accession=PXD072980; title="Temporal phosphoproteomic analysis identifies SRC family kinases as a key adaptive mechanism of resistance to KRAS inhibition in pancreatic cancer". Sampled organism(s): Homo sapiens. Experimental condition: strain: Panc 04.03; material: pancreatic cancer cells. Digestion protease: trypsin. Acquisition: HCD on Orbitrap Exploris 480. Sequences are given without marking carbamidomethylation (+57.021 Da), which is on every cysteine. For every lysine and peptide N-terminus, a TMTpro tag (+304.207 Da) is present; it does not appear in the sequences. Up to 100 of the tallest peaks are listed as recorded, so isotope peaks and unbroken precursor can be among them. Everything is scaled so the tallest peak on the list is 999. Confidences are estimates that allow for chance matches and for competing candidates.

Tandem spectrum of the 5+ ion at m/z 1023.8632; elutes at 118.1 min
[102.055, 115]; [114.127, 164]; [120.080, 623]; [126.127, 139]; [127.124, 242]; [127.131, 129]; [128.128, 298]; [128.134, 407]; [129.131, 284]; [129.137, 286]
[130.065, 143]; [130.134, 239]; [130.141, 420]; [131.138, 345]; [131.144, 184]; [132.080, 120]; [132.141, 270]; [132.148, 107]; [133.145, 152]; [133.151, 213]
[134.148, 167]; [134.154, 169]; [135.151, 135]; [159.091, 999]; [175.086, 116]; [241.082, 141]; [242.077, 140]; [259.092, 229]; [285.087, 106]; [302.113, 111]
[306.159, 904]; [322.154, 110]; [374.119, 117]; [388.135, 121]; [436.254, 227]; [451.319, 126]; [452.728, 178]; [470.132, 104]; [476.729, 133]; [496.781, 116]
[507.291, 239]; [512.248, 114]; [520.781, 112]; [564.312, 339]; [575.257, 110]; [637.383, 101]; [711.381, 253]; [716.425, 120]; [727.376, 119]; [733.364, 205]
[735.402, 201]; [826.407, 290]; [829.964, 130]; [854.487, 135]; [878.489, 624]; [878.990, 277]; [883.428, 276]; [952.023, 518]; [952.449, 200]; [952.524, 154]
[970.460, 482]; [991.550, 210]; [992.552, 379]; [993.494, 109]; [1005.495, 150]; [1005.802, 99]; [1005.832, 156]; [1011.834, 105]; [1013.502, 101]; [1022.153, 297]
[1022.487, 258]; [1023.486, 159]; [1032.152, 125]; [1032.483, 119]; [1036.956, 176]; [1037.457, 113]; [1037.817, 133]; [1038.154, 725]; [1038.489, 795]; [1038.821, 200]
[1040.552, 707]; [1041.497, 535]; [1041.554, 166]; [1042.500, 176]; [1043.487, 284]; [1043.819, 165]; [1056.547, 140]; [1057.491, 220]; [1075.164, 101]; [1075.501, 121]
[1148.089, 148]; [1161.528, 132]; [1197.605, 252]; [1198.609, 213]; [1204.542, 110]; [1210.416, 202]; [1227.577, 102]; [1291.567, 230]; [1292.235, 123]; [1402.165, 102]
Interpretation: MAGFDGSAW(+15.99)DEEEEEPPDHQY(+79.97)YNDFPGKEPPLGGVVDMR
Reliability: 70%
Runners-up: MAGFDGSAWDEEEEEPPDH(+15.99)QY(+79.97)YNDFPGKEPPLGGVVDMR (confidence 10%); MAGFDGSAWDEEEEEP(+15.99)PDHQY(+79.97)YNDFPGKEPPLGGVVDMR (confidence 10%); MAGFDGSAWDEEEEEPP(+15.99)DHQY(+79.97)YNDFPGKEPPLGGVVDMR (confidence 10%)
The peaks do not settle the modification site.
From protein: SHC-transforming protein 1 (SHC1, P29353)
Precursor neutral mass: 5114.280 Da
Fragment ions (first sequence): imm(E) (102.055); imm(F) (120.080); reporter ion (126.127); reporter ion (127.124); reporter ion (127.131); reporter ion (128.128); reporter ion (128.134); reporter ion (129.131); reporter ion (129.137); reporter ion (130.134); reporter ion (130.141); reporter ion (131.138); reporter ion (131.144); reporter ion (132.141); reporter ion (132.148); reporter ion (133.145); reporter ion (133.151); reporter ion (134.148); reporter ion (134.154); reporter ion (135.151); imm(W) (159.091); int. EE-H2O (241.082); int. EE (259.092); y2 (306.159); int. DEE (374.119); int. EEE (388.135); b1 (436.254); b2 (507.291); y10++ (520.781); b3 (564.312); int. PPDHQ (575.257); b4 (711.381); int. PGKE (716.425); y7 (733.364); b5 (826.407); y13++ (829.964); y14++ (878.489); y14++ iso1 (878.990); b6 (883.428); y15++ (952.023); b7-H2O (952.449); y15++ iso1 (952.524); b7 (970.460); y23+++ (1005.802); a8 (1013.502); y24+++ (1038.154); y24+++ iso1 (1038.489); y24+++ iso2 (1038.821); y10 (1040.552); b8 (1041.497); y10 iso1 (1041.554); b8 iso1 (1042.500); y18++ (1148.089); y30+++ (1291.567); y21++ (1402.165)